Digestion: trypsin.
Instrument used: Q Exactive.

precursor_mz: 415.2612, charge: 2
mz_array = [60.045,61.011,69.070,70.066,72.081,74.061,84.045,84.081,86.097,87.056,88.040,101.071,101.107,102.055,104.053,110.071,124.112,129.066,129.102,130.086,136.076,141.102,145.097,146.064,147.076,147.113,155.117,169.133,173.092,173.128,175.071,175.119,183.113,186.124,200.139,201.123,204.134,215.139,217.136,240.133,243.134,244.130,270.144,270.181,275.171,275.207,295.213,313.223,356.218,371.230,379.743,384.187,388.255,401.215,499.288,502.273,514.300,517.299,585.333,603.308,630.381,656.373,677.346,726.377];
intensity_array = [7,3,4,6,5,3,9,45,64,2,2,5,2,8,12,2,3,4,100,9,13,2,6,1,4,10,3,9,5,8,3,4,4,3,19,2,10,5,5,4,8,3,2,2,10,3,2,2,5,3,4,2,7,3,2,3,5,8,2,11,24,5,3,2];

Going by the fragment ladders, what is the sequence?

At charge 2+, a precursor m/z of 415.2612 gives a neutral mass of 828.508 Da.

y ladder, starting at 19.018 for water plus a proton, read from the C-terminus:
y1 147.113: +128.095 = K
y2 204.134: +57.021 = G
y3 275.171: +71.037 = A
y4 388.255: +113.084 = L/I
y5 517.299: +129.044 = E
y6 630.381: +113.082 = L/I
Subtract the last y ion from the whole peptide (MH+): 199.13 = tentatively A + K, order unknown

Starting from a proton (1.007), the b series reads from the N-terminus:
b2 200.139: +199.132 = tentatively A + K, order unknown
b3 313.223: +113.084 = L/I

That gives {199.132}LELAGK; these steps do not settle the rest. L = Leu or Ile.

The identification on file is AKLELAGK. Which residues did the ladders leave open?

AK accounts for the 199.132 gap (calc. 199.132).
The whole peptide comes to 828.507 Da, against 828.508 measured.

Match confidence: 99%
Explained peaks: 84.045 imm(E-H2O); 84.081 imm(K-NH3); 86.097 imm(L/I); 101.107 imm(K); 102.055 imm(E); 129.102 y1-H2O+; 130.086 y1-NH3+; 147.113 y1+; 183.113 b2-NH3+; 186.124 y2-H2O+; 200.139 b2+; 204.134 y2+; 275.171 y3+; 295.213 b3-H2O+; 313.223 b3+; 356.218 int. LEL; 371.230 y4-NH3+; 379.743 y7++; 388.255 y4+; 499.288 y5-H2O+; 517.299 y5+; 630.381 y6+
Looks chimeric with: TAAAPIER, charge 2, m/z 414.73; its peaks: 173.092 b2+; 175.119 y1+; 244.130 b3+; 514.300 y4+; 585.333 y5+; 656.373 y6+